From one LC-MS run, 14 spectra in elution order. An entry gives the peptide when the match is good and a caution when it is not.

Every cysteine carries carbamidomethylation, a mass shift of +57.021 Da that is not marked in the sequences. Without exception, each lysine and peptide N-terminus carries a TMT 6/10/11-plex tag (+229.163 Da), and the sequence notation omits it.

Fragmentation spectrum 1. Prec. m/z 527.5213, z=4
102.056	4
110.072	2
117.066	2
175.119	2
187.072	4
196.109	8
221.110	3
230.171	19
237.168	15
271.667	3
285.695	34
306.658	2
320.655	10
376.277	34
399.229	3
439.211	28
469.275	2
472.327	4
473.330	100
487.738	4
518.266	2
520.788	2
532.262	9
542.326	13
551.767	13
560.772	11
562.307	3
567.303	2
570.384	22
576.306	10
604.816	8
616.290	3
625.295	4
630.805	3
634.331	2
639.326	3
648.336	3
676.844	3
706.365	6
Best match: SRS(ph)PGTPAGEGSGSPPK
Conf.: 0.80
Other contenders: S(ph)RSPGTPAGEGSGSPPK 0.15
These differ only in where the modification sits.
Peak assignments for the leading candidate:
  102.056 immonium E
  187.072 internal-GE
  230.171 whole tag
  237.168 y2++
  271.667 b3-H3PO4++
  285.695 y3++
  320.655 b3++
  376.277 y1
  399.229 b6-H3PO4++
  439.211 b6-H2O++
  473.330 y2
  487.738 b7-H2O++
  532.262 b8++
  542.326 b3-H3PO4
  551.767 b9-H2O++
  560.772 b9++
  570.384 y3
  576.306 b10-H3PO4++
  604.816 b11-H3PO4++
  616.290 b10-H2O++
  625.295 b10++
  648.336 b12-H3PO4++
  676.844 b13-H3PO4++

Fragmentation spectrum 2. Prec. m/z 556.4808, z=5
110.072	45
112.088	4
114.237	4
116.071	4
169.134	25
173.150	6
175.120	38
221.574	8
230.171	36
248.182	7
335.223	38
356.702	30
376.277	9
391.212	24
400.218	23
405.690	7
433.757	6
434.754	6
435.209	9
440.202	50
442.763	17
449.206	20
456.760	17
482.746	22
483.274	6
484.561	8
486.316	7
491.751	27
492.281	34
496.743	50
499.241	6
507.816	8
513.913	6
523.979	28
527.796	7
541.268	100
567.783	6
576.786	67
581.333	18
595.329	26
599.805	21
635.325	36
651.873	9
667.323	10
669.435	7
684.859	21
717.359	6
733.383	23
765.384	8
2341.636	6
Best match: RQS(ph)ESIAAPPVASEDM(ox)DKHR
Conf.: 0.90
Calculated mass: 2777.3573 Da
Error: +3.7 ppm
Backbone bonds with an ion: 8 of 19
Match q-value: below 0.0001
Peak assignments:
  110.072 immonium H
  112.088 immonium R-NH3
  175.120 y1
  230.171 whole tag
  335.223 y3++
  356.702 b4-H3PO4++
  400.218 b5-H3PO4++
  405.690 b4++
  440.202 b5-H2O++
  449.206 b5++
  456.760 b6-H3PO4++
  492.281 b7-H3PO4++
  496.743 b6-H2O++
  527.796 b8-H3PO4++
  541.268 b7++
  567.783 b8-H2O++
  576.786 b8++
  635.325 y9-CH4SO++
  667.323 y9++
  669.435 y3
  733.383 y11-CH4SO++
  765.384 y11++

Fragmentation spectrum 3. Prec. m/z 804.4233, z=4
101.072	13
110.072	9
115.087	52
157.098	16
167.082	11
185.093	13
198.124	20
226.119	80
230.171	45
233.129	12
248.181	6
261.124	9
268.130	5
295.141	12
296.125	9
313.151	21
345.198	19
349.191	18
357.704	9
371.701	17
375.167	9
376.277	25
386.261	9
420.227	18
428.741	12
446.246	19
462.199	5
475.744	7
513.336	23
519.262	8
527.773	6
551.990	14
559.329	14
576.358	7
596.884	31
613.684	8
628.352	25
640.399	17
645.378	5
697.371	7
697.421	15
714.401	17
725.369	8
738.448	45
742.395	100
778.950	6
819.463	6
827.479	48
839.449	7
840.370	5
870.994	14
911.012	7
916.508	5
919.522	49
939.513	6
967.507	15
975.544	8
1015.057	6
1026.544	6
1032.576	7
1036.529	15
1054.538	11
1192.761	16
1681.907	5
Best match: DTLS(ph)NPQSPQPSPYNSPKPQHK
Conf.: 0.99
Calculated mass: 3213.6428 Da
Error: +6.6 ppm
Backbone bonds with an ion: 14 of 21
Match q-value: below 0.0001
Peak assignments:
  101.072 immonium Q
  110.072 immonium H
  157.098 internal-SP-CO
  167.082 internal-SP-H2O
  185.093 internal-SP
  198.124 internal-PQ-CO
  226.119 internal-PQ
  230.171 whole tag
  233.129 internal-PY-CO
  261.124 internal-PY
  295.141 internal-PQS-H2O
  313.151 internal-PQS
  345.198 b1
  375.167 internal-PYN
  376.277 y1
  446.246 b2
  462.199 internal-SPYN
  513.336 y2
  551.990 y10+++
  559.329 b3
  596.884 y6++
  628.352 b4-H3PO4
  640.399 y7++
  697.421 y8++
  738.448 y4
  742.395 b5-H3PO4
  778.950 y9++
  827.479 y10++
  839.449 b6-H3PO4
  840.370 b5
  870.994 y11++
  911.012 y12-NH3++
  916.508 internal-PYNSPK
  919.522 y12++
  967.507 b7-H3PO4
  1054.538 b8-H3PO4
  1192.761 y6

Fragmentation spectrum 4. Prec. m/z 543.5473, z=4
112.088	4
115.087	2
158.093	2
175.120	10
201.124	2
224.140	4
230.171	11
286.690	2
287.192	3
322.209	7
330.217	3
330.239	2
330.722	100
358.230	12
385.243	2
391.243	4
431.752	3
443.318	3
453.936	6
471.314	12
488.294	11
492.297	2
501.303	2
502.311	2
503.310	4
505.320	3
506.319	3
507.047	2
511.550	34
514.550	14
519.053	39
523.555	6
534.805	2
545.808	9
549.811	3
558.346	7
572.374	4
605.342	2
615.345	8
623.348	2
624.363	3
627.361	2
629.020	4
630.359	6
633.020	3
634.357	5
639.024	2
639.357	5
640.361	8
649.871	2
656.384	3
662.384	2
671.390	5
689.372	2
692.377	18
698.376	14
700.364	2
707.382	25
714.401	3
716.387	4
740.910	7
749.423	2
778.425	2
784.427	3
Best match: GALSS(ph)SLRDLSDAGKR
Conf.: 0.55
Other contenders: GALSSS(ph)LRDLSDAGKR 0.40
These differ only in where the modification sits.
Peak assignments for the leading candidate:
  112.088 immonium R-NH3
  158.093 y1-NH3
  175.120 y1
  201.124 internal-LS
  230.171 whole tag
  286.690 y3-NH3++
  287.192 b1
  322.209 y4-NH3++
  330.239 a2
  330.722 y4++
  358.230 b2
  431.752 y6++
  443.318 a3
  453.936 y10+++
  471.314 b3
  488.294 y7++
  492.297 b8-H3PO4++
  519.053 p-H3PO4++++
  545.808 y8++
  549.811 b9-H3PO4++
  558.346 b4
  572.374 y3-NH3
  615.345 y9-NH3++
  649.871 b11-H3PO4++
  671.390 y10-H2O++
  707.382 b12-H3PO4++
  714.401 b6-H3PO4

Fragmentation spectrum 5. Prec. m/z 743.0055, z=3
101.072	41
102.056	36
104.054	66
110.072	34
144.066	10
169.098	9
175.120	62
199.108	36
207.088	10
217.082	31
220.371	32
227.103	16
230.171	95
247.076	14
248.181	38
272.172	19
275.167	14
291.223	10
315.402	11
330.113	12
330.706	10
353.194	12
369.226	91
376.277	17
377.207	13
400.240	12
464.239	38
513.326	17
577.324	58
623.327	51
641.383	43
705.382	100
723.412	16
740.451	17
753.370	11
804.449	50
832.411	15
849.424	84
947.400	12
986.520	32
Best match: M(ox)SLQVMDTEPEGQS(ph)PPR
Conf.: 0.99
Calculated mass: 2225.9901 Da
Error: +2.1 ppm
Backbone bonds with an ion: 9 of 16
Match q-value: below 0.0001
Peak assignments:
  101.072 immonium Q
  102.056 immonium E
  104.054 immonium M
  175.120 y1
  199.108 internal-EP-CO
  217.082 internal-DT
  227.103 internal-EP
  230.171 whole tag
  247.076 internal-MD
  272.172 y2
  369.226 y3
  377.207 b1
  400.240 b2-CH4SO
  464.239 b2
  513.326 b3-CH4SO
  577.324 b3
  623.327 y6-H3PO4
  641.383 b4-CH4SO
  705.382 b4
  740.451 b5-CH4SO
  804.449 b5
  849.424 y8-H3PO4
  947.400 y8
  986.520 b7-CH4SO

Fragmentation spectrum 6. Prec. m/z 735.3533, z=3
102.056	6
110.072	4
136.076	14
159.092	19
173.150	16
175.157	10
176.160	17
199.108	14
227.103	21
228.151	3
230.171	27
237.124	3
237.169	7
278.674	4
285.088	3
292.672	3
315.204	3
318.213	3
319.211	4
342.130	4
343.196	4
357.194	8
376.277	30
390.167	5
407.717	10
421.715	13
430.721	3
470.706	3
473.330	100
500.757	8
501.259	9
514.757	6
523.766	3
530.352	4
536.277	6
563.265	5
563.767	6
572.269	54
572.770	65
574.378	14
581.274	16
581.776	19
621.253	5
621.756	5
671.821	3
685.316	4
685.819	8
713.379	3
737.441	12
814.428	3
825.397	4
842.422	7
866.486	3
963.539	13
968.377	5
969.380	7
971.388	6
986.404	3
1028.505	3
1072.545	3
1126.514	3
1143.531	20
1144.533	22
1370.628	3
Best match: S(ph)REEEWDPEYTPK
Conf.: 0.99
Calculated mass: 2203.0240 Da
Error: +6.4 ppm
Backbone bonds with an ion: 7 of 12
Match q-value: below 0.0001
Peak assignments:
  102.056 immonium E
  136.076 immonium Y
  159.092 immonium W
  199.108 internal-TP
  227.103 internal-PE
  228.151 b2-H3PO4++
  230.171 whole tag
  237.169 y2++
  292.672 b3-H3PO4++
  342.130 internal-DPE
  357.194 b4-H3PO4++
  376.277 y1
  390.167 internal-PEY
  421.715 b5-H3PO4++
  470.706 b5++
  473.330 y2
  514.757 b6-H3PO4++
  572.269 b7-H3PO4++
  572.770 b7-H3PO4++ M+1
  574.378 y3
  621.253 b7++
  621.756 b7++ M+1
  685.316 b9-H3PO4++
  713.379 b4-H3PO4
  737.441 y4
  842.422 b5-H3PO4
  866.486 y5
  963.539 y6
  1028.505 b6-H3PO4
  1143.531 b7-H3PO4
  1144.533 b7-H3PO4 M+1

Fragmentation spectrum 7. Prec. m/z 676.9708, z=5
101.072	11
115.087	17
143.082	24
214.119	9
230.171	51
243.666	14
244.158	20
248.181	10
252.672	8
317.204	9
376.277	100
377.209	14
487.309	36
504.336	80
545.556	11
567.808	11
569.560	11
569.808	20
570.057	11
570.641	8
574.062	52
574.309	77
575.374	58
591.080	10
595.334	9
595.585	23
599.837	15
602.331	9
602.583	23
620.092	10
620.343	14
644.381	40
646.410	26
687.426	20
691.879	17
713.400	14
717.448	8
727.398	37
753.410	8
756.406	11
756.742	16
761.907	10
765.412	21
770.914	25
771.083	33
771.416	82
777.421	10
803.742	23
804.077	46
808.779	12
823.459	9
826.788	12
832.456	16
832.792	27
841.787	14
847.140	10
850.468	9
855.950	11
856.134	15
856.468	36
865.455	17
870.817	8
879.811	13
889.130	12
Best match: SIGSLPEREPSASTS(ph)QKDLAAAAAQK
Conf.: 0.55
Other contenders: SIGSLPEREPSAST(ph)SQKDLAAAAAQK 0.25; SIGSLPEREPSAS(ph)TSQKDLAAAAAQK 0.20
These differ only in where the modification sits.
Peak assignments for the leading candidate:
  101.072 immonium Q
  115.087 internal-AA-CO
  143.082 internal-AA
  214.119 internal-AAA
  230.171 whole tag
  244.158 y2-NH3++
  252.672 y2++
  317.204 b1
  376.277 y1
  487.309 b3
  504.336 y2
  575.374 y3
  599.837 b9++
  646.410 y4
  687.426 b5
  691.879 b11++
  717.448 y5
  727.398 b12++
  761.907 b13-H2O++
  770.914 b13++
  803.742 b18+++
  804.077 b18+++ M+1
  855.950 b15-H3PO4++

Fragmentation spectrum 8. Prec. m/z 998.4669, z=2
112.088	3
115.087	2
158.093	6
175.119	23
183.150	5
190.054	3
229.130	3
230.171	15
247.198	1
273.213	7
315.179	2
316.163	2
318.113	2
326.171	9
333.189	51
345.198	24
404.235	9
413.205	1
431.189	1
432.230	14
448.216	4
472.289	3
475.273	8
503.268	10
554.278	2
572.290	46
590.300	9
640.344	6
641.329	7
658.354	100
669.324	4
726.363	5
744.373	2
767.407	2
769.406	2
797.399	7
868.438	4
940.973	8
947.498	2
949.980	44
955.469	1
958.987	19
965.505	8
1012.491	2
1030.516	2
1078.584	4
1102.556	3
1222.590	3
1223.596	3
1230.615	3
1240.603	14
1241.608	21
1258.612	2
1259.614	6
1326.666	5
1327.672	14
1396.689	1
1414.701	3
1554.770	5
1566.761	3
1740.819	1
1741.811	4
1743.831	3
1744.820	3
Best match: DSAS(ph)PGAASGLDPLDSAR
Conf.: 0.99
Calculated mass: 1994.9149 Da
Error: +2.2 ppm
Backbone bonds with an ion: 9 of 17
Peak assignments:
  112.088 immonium R-NH3
  158.093 y1-NH3
  175.119 y1
  229.130 y2-NH3
  230.171 whole tag
  315.179 y3-H2O
  316.163 y3-NH3
  326.171 internal-LDP
  333.189 y3
  345.198 b1
  404.235 a2
  413.205 internal-PLDS
  431.189 y4-NH3
  432.230 b2
  448.216 y4
  475.273 a3
  503.268 b3
  572.290 b4-H3PO4
  640.344 y6-H2O
  641.329 y6-NH3
  658.354 y6
  726.363 b6-H3PO4
  797.399 b7-H3PO4
  868.438 b8-H3PO4
  955.469 b9-H3PO4
  1012.491 b10-H3PO4
  1030.516 y10
  1240.603 b12-H3PO4
  1241.608 b12-H3PO4 M+1
  1326.666 y14

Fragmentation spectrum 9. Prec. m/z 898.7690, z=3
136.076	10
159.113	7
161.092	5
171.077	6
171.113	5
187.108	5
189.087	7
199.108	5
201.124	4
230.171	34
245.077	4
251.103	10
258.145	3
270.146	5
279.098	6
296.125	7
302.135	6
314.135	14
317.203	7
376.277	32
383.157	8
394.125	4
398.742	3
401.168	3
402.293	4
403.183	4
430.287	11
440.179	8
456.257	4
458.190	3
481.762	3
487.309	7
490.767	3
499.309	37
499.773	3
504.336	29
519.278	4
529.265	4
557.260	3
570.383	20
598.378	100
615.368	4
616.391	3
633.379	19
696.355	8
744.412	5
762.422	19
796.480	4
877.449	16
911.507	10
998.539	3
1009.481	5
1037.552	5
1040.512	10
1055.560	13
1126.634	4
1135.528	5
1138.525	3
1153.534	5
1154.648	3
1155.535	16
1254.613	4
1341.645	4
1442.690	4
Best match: SLS(ph)VPTDSGVTSVDYDEEQK
Conf.: 0.98
Calculated mass: 2693.2726 Da
Error: +4.6 ppm
Backbone bonds with an ion: 15 of 19
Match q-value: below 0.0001
Peak assignments:
  136.076 immonium Y
  159.113 internal-SV-CO
  161.092 internal-TS-CO
  171.077 internal-TS-H2O
  171.113 internal-PT-CO
  187.108 internal-SV
  189.087 internal-TS
  199.108 internal-PT
  201.124 internal-VT
  230.171 whole tag
  245.077 internal-DE
  251.103 internal-DY-CO
  258.145 internal-GVT
  279.098 internal-DY
  296.125 internal-PTD-H2O
  302.135 internal-SVD
  314.135 internal-PTD
  317.203 b1
  376.277 y1
  394.125 internal-DYD
  401.168 internal-PTDS
  402.293 a2
  403.183 internal-TSVD
  430.287 b2
  458.190 internal-PTDSG
  487.309 y2-NH3
  499.309 b3-H3PO4
  504.336 y2
  557.260 internal-PTDSGV
  598.378 b4-H3PO4
  615.368 y3-H2O
  633.379 y3
  696.355 b4
  744.412 y4-H2O
  762.422 y4
  796.480 b6-H3PO4
  877.449 y5
  911.507 b7-H3PO4
  998.539 b8-H3PO4
  1009.481 b7
  1040.512 y6
  1055.560 b9-H3PO4
  1135.528 b9-H2O
  1153.534 b9
  1155.535 y7
  1254.613 y8
  1341.645 y9
  1442.690 y10

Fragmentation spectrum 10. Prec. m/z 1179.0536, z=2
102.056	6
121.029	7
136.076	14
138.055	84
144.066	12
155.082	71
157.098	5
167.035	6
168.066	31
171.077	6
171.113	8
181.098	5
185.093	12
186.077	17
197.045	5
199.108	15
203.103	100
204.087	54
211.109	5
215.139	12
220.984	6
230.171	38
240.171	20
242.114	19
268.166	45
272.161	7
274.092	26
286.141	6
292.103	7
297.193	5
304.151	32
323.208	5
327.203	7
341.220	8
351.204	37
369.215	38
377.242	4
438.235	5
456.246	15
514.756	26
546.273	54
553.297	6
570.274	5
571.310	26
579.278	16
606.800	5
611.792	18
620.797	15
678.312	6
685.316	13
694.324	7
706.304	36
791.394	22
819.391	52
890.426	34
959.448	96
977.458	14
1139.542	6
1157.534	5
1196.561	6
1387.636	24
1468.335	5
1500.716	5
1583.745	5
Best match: SNDCLASPT(ph)TELTSPGLTPS
Conf.: 0.60
Other contenders: SNDCLAS(ph)PTTELTSPGLTPS 0.25; SNDCLASPTT(ph)ELTSPGLTPS 0.05
These differ only in where the modification sits.
Peak assignments for the leading candidate:
  102.056 immonium E
  185.093 y2-H2O
  203.103 y2
  230.171 whole tag
  242.114 internal-SPG
  268.166 internal-PGL
  272.161 internal-LAS
  286.141 y3-H2O
  304.151 y3
  369.215 internal-LASP
  456.246 y5-H2O
  546.273 b3
  553.297 y6-H2O
  571.310 y6
  678.312 a4
  706.304 b4
  791.394 a5
  819.391 b5
  890.426 b6
  959.448 b7-H2O
  977.458 b7
  1387.636 b11-H3PO4
  1500.716 b12-H3PO4

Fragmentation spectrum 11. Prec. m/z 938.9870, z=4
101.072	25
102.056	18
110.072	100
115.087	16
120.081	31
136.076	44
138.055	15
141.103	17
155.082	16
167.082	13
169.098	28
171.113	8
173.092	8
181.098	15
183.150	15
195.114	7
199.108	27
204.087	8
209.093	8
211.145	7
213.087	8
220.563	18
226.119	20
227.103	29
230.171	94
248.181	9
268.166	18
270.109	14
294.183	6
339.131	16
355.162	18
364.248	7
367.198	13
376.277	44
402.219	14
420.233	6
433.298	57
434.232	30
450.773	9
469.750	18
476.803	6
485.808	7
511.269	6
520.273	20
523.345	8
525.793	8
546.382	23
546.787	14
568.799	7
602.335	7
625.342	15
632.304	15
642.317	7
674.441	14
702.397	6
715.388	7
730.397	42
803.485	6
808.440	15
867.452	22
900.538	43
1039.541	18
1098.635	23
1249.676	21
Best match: GDLSQHATPLPT(ph)PAVLPGDS(ph)PITPTPEQIGK
Conf.: 0.40
Other contenders: GDLSQHATPLPTPAVLPGDS(ph)PIT(ph)PTPEQIGK 0.35; GDLSQHATPLPT(ph)PAVLPGDSPIT(ph)PTPEQIGK 0.20
These differ only in where the modification sits.
Peak assignments for the leading candidate:
  101.072 immonium Q
  102.056 immonium E
  110.072 immonium H
  141.103 internal-PA-CO
  155.082 internal-PG
  169.098 internal-PA
  171.113 internal-AV
  173.092 internal-AT
  181.098 internal-TP-H2O
  183.150 internal-PL-CO
  199.108 internal-TP
  209.093 internal-PE-H2O
  211.145 internal-PL
  227.103 internal-PE
  230.171 whole tag
  268.166 internal-PAV
  270.109 internal-PGD
  355.162 internal-PEQ
  376.277 y1
  402.219 b2
  433.298 y2
  434.232 b6++
  450.773 y6++
  469.750 b7++
  511.269 b8-H2O++
  520.273 b8++
  546.382 y3
  568.799 b9++
  602.335 b4
  625.342 b10++
  674.441 y4
  702.397 a5
  715.388 b12-H3PO4++
  730.397 b5
  803.485 y5
  867.452 b6
  900.538 y6
  1039.541 b8
  1098.635 y8
  1249.676 b10

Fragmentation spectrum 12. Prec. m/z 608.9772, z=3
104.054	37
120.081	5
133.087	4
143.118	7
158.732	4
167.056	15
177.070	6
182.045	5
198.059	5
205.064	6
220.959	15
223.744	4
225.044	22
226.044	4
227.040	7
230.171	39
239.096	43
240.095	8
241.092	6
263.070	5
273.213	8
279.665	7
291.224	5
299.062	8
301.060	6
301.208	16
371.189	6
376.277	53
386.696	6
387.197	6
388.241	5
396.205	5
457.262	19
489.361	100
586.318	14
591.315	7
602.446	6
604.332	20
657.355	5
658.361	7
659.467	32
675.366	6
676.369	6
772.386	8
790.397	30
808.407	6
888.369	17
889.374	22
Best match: ASS(ph)FADMM(ox)GILK
Conf.: 0.55
Other contenders: ASS(ph)FADM(ox)MGILK 0.45
These differ only in where the modification sits.
Peak assignments for the leading candidate:
  104.054 immonium M
  120.081 immonium F
  177.070 internal-M(ox)G-CO
  205.064 internal-M(ox)G
  230.171 whole tag
  273.213 a1
  301.208 b1
  376.277 y1
  388.241 b2
  457.262 b3-H3PO4
  489.361 y2
  602.446 y3
  604.332 b4-H3PO4
  659.467 y4
  675.366 b5-H3PO4
  790.397 b6-H3PO4
  888.369 b6

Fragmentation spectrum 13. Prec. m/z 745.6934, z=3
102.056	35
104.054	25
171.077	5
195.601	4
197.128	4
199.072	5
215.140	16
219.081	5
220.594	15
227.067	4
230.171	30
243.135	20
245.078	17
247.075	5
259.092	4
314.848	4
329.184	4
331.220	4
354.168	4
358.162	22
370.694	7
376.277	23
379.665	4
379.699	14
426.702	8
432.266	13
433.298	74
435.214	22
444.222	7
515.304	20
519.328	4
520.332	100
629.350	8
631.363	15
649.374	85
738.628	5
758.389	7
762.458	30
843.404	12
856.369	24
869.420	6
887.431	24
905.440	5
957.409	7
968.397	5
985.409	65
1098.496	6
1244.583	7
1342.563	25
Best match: TTT(ph)NEELEDMLESGK
Conf.: 0.95
Calculated mass: 2234.0431 Da
Error: +6.8 ppm
Backbone bonds with an ion: 11 of 14
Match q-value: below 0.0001
Peak assignments:
  102.056 immonium E
  104.054 immonium M
  215.140 internal-EL-CO
  219.081 internal-DM-CO
  227.067 internal-ED-H2O
  230.171 whole tag
  243.135 internal-EL
  245.078 internal-ED
  247.075 internal-DM
  259.092 internal-EE
  331.220 b1
  358.162 internal-LED
  376.277 y1
  432.266 b2
  433.298 y2
  515.304 b3-H3PO4
  520.332 y3
  629.350 b4-H3PO4
  631.363 y4-H2O
  649.374 y4
  758.389 b5-H3PO4
  762.458 y5
  856.369 b5
  887.431 b6-H3PO4
  957.409 a6
  985.409 b6
  1098.496 b7
  1244.583 b9-H3PO4
  1342.563 b9

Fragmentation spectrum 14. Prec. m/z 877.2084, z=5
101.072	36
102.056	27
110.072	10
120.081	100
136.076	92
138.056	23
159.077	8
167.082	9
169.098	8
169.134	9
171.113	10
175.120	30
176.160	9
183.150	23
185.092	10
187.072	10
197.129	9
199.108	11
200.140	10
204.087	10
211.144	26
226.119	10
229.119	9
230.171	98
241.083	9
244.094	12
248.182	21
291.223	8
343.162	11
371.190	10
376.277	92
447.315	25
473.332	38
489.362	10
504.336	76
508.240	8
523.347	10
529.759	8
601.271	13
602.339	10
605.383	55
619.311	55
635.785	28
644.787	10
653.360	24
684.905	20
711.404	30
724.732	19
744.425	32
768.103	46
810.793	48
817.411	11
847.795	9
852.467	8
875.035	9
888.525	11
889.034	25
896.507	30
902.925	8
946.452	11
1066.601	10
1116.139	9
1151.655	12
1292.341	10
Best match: NM(ox)QPTES(ph)ADSLVEYGEGDQSIFNEDGSFIGAYTGAK
Conf.: 0.55
Peak assignments:
  101.072 immonium Q
  102.056 immonium E
  120.081 immonium F
  136.076 immonium Y
  230.171 whole tag
  244.094 internal-GEG
  376.277 y1
  447.315 y2
  504.336 y3
  605.383 y4
  619.311 b3
  817.411 b5
  896.507 y7
  946.452 b6

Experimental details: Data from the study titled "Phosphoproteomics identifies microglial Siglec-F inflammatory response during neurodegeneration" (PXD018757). Taxonomy: Mus musculus. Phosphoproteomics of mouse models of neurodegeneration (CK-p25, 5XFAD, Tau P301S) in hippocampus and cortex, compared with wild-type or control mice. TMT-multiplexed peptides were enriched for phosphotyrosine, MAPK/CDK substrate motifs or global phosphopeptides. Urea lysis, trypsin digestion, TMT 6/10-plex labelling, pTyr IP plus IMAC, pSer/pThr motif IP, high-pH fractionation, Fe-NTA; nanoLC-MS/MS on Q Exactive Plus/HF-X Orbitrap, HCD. Recorded for this sample: method: TMT labelled, phosphopeptide enrichment, LC-MS/MS. The protein sample was treated with trypsin for digestion. Which fragmentation method? HCD.